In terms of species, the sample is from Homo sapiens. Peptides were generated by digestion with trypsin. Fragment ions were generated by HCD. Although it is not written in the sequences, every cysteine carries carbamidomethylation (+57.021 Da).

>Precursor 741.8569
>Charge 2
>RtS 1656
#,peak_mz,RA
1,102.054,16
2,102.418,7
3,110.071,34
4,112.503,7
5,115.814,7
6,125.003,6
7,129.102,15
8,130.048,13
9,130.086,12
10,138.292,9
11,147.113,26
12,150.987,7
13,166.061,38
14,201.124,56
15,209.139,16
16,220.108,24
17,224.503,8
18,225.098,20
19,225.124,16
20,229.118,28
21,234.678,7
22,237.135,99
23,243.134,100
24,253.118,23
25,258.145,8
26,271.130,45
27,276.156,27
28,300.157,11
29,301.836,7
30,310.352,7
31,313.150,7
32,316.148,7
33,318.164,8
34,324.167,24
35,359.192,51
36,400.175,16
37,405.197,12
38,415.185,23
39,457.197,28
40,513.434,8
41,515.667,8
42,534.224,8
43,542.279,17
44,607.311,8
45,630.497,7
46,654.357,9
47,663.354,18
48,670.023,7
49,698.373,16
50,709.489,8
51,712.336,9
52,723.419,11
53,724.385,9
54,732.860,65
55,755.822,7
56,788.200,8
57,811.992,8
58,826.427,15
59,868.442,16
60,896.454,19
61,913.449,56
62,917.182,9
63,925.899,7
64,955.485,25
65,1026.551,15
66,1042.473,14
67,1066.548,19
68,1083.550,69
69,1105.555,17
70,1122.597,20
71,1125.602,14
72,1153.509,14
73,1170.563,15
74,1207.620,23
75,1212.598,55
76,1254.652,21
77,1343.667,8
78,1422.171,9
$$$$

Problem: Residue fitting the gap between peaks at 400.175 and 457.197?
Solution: Peak-to-peak difference 57.022; matches glycine (G), residue mass 57.021.

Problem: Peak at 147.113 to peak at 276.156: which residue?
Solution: The match is glutamate (E): gap 129.043, residue mass 129.043.

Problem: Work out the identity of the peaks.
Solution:
147.113  y1 +K
276.156  y2 +E
405.197  y3 +E
826.427  y6 +QRH
913.449  y7 +S
1026.551  y8 +L
1083.550  y9 +G
542.279  y9^2
1212.598  y10 +E
663.354  y11^2 +L
271.130  b2 +(+42.01)-DL
400.175  b3 +E
457.197  b4 +G
129.102  y1-H2O
130.086  y1-NH3
258.145  y2-H2O
1066.548  y9-NH3
253.118  b2-H2O
130.048  a1
243.134  a2
732.860  precursor-H2O^2
201.124  int(LS)
300.157  int(LEG)
102.054  E immonium
110.071  H immonium

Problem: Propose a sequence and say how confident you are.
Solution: (+42.01)-DLEGLSQRHEEK - 90%

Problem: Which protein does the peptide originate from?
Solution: Myosin-9 (MYH9, P35579), residues 1393 to 1404.